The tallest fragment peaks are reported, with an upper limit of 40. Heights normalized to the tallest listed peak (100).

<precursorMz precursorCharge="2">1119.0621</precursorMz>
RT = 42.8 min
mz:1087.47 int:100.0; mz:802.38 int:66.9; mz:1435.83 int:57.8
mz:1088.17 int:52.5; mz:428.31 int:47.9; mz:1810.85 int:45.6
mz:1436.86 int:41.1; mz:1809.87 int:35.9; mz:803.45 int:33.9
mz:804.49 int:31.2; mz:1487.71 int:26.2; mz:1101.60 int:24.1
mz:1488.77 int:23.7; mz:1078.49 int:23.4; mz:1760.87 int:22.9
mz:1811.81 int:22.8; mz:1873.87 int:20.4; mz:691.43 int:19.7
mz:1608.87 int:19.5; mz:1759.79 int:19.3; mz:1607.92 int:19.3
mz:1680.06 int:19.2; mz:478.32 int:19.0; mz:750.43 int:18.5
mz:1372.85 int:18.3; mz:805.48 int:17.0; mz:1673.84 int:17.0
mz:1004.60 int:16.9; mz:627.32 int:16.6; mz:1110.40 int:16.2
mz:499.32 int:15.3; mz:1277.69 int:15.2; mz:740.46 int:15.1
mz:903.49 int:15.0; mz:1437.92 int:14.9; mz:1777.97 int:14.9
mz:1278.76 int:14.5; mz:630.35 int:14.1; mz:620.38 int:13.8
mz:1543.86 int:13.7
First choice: KTDDVAGDGTTTATVLAQAM(ox)VR
Reliability: 90%
PTMs: oxidation on M20
Mass error: +4.1 ppm
Matched intensity: 38%
Bonds covered: 8 of 21
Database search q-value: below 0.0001
Explained peaks: [(620.38, "y5"), (691.43, "y6"), (903.49, "y8"), (1004.60, "y9"), (1277.69, "y12"), (1435.83, "y14"), (1607.92, "y16"), (1777.97, "y18"), (630.35, "b6"), (802.38, "b8"), (1760.87, "y18-NH3"), (1110.40, "p-H2O 2+"), (803.45, "b8 isotope"), (1278.76, "y12 isotope"), (1436.86, "y14 isotope"), (1608.87, "y16 isotope")]

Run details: Species sampled: Cutibacterium granulosum DSM 20700. The proteins underwent trypsin digestion. Setup: Orbitrap Fusion Lumos, CID. Fragment m/z values are accurate only to about 0.5.